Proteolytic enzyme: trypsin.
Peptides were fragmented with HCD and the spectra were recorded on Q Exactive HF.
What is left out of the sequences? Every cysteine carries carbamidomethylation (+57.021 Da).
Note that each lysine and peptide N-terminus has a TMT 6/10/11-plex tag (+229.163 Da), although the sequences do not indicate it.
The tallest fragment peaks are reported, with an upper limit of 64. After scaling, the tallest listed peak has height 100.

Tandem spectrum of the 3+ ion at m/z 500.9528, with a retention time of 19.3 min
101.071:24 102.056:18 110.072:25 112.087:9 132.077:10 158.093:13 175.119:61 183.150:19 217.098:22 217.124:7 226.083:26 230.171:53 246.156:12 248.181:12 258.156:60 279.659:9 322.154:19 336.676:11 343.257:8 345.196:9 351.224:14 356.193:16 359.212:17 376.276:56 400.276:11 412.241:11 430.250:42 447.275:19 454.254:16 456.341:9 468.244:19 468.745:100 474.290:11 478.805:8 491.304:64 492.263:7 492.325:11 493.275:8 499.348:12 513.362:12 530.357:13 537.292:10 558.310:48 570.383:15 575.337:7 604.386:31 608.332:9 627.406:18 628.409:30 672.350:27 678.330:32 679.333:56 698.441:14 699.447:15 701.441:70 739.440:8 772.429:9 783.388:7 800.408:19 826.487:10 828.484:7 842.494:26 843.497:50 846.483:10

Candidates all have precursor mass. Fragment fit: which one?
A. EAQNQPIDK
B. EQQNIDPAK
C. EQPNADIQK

A, peptide EAQNQPIDK.

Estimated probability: 0.99
Labelled peaks: y4 701.441, y2 491.304, y1 376.276, whole tag 230.171, b3 558.310, b2 430.250, y3 604.386, b4 672.350, imm(Q) 101.071, b5 800.408, imm(E) 102.056, b1 359.212, y4++ 351.224, y2++ 246.156, b2-H2O 412.241, b5-NH3 783.388